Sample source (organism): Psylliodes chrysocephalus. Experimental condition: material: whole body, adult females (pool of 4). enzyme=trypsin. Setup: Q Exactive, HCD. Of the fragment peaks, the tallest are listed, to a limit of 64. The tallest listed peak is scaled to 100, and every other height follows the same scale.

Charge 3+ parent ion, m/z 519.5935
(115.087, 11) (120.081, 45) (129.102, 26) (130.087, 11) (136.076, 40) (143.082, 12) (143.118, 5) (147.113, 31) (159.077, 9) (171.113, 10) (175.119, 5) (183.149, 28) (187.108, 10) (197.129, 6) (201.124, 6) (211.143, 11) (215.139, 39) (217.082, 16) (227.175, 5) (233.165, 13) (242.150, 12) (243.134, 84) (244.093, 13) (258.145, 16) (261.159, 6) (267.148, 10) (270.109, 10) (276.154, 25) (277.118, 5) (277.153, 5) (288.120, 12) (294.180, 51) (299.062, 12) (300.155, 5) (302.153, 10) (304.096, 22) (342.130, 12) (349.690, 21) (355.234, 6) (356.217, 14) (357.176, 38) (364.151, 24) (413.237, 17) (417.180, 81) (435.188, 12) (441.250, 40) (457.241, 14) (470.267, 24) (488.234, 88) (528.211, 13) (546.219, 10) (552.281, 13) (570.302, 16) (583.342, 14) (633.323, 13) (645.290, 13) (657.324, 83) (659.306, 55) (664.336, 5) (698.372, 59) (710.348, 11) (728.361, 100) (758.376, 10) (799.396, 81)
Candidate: IEIGMDVAASEFFK
Confidence in the match: firm, 99%
Could also be: none
Modifications: none
Monoisotopic mass: 1555.7592 Da
Precursor mass error: -0.4 ppm
Share of listed intensity explained: 66%
Backbone bonds with an ion: 10 of 13
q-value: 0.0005
Protein match: Enolase (PSYICH_LOCUS12029, A0A9P0GK15)
Species: Psylliodes chrysocephalus
Fragment assignments:
728.361 y6
243.134 b2
657.324 y5
417.180 int(IGMD)
799.396 y7
659.306 b6
294.180 y2
120.081 imm F
441.250 y3
215.139 a2
357.176 int(DVAA)
147.113 y1
129.102 y1-H2O
364.151 int(SEF)
304.096 int(GMD)
413.237 b4
217.082 int(SE)
356.217 b3
552.281 y4-H2O
242.150 int(VAA)
143.082 int(AA)
435.188 int(ASEF)
288.120 int(ASE)
710.348 y6-H2O
115.087 int(AA-CO)
130.087 y1-NH3
758.376 b7
171.113 int(IG)
270.109 int(ASE-H2O)
302.153 int(IGM)
159.077 int(AS)
277.118 int(EF)
143.118 int(IG-CO)
300.155 int(EIG)
277.153 y2-NH3